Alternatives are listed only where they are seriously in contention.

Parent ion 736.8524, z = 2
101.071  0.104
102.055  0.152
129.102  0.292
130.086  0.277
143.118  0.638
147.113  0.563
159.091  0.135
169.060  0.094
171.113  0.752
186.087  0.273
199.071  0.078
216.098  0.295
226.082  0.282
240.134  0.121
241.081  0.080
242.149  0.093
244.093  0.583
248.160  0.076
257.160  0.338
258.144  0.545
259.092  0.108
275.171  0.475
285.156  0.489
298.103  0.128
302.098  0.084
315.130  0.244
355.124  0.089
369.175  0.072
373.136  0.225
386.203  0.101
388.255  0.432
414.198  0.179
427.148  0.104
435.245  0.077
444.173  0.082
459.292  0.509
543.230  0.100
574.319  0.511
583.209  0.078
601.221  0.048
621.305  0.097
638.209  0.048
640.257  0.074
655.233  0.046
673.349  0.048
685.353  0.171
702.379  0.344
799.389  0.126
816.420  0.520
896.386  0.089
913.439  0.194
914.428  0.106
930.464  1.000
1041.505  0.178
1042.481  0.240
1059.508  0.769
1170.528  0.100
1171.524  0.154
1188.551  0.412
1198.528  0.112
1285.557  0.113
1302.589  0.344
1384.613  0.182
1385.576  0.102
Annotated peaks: 101.071: Q immonium, 102.055: E immonium, 129.102: y1-18, 130.086: y1-17, 143.118: a2, 147.113: y1, 171.113: b2, 186.087: AN internal, 216.098: NE-28 internal, 226.082: NE-18 internal, 241.081: EE-18 internal, 242.149: LQ internal, 244.093: NE internal, 257.160: a3, 258.144: y2-17, 259.092: EE internal, 275.171: y2, 285.156: b3, 315.130: ANE internal, 355.124: NEE-18 internal, 373.136: NEE internal, 386.203: a4, 388.255: y3, 414.198: b4, 444.173: ANEE internal, 459.292: y4, 574.319: y5, 640.257: b6-17, 685.353: y6-17, 702.379: y6, 799.389: y7-17, 816.420: y7, 913.439: y8-17, 930.464: y8, 1042.481: y9-17, 1059.508: y9, 1170.528: y10-18, 1171.524: y10-17, 1188.551: y10, 1198.528: b11, 1285.557: y11-17, 1302.589: y11
Candidate: VANEENNQDALQK
Reliability: 99%
Chemical formula: C59H97N19O25
Calculated mass: 1471.6903 Da
Precursor mass error: -0.0 ppm
Explained intensity: 87%
Cleavages seen: 11 of 12
From protein: Large ribosomal subunit protein bL17 (rplQ, A0A9Q5JMG9)
Observed mass: 1471.690 Da
Order taken from the database: V1-A2

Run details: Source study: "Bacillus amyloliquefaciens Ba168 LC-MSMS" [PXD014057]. Origin (species): Bacillus amyloliquefaciens. Protease used: trypsin. The data come from Q Exactive.